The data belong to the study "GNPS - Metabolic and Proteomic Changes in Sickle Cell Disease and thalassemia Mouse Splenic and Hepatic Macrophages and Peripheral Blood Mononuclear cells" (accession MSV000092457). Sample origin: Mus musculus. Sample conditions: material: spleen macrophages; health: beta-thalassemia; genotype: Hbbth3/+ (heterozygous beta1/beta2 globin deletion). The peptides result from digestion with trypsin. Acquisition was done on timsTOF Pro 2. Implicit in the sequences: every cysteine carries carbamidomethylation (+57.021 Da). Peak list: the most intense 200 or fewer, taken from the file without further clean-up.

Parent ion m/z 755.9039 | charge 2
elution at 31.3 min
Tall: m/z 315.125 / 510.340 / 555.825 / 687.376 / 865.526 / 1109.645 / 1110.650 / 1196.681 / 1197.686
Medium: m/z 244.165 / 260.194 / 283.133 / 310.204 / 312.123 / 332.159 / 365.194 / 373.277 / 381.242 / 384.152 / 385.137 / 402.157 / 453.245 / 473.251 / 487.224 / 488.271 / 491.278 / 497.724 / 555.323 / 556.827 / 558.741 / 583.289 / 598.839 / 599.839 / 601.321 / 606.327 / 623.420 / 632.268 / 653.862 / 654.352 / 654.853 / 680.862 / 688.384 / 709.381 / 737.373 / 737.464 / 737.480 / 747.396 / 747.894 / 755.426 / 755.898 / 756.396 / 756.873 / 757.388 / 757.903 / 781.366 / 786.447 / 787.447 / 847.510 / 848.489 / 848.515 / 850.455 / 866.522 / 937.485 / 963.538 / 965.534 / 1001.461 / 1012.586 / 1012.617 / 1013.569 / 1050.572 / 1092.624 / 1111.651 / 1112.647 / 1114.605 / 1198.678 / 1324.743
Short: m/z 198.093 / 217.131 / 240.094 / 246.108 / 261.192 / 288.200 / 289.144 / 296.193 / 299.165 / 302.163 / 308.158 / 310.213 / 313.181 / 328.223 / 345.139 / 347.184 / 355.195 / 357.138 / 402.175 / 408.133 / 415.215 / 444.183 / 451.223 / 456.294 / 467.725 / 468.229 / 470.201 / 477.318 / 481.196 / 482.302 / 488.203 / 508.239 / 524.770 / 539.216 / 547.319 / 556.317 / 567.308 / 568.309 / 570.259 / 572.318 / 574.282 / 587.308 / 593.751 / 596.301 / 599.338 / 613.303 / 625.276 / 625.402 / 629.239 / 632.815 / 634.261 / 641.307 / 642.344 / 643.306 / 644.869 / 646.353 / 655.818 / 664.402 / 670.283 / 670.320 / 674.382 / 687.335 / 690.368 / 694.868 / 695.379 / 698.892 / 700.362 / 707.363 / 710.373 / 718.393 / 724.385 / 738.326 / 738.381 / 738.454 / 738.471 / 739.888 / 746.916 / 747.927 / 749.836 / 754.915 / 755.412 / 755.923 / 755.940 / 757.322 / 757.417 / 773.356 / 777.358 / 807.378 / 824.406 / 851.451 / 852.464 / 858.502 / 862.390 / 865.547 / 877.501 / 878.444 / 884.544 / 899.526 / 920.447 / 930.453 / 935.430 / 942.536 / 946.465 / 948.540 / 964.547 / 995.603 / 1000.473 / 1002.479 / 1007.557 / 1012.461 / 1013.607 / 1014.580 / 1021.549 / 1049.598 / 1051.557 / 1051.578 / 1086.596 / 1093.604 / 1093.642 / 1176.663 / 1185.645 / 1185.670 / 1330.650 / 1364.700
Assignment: DAQSPFQNLHLLK
Chance of being right: 0.99
Formula: C68H107N19O20 | Bonds covered: 11 of 12
Peaks accounted for:
m/z 260.194: y2
m/z 315.125: b3
m/z 332.159: internal SPF
m/z 373.277: y3
m/z 384.152: b4-H2O
m/z 385.137: b4-NH3
m/z 402.157: b4
m/z 477.318: internal LHLL
m/z 481.196: b5-H2O
m/z 487.224: internal PFQN
m/z 510.340: y4
m/z 555.323: y9 2+
m/z 598.839: y10 2+
m/z 599.338: y10 2+ isotope
m/z 599.839: y10 2+ 2nd isotope
m/z 623.420: y5
m/z 653.862: y11-H2O 2+
m/z 654.352: y11-NH3 2+
m/z 654.853: y11-NH3 2+ isotope
m/z 737.373: internal PFQNLH
m/z 737.464: y6
m/z 747.396: parent-NH3 2+
m/z 747.894: parent-NH3 2+ isotope
m/z 755.898: parent 2+
m/z 756.396: parent 2+ isotope
m/z 848.489: y7-NH3
m/z 865.526: y7
m/z 1001.461: b9
m/z 1012.586: y8
m/z 1092.624: y9-NH3
m/z 1109.645: y9
m/z 1110.650: y9 isotope
m/z 1111.651: y9 2nd isotope
m/z 1112.647: y9 3rd isotope
m/z 1196.681: y10
m/z 1197.686: y10 isotope
m/z 1324.743: y11
m/z 1364.700: b12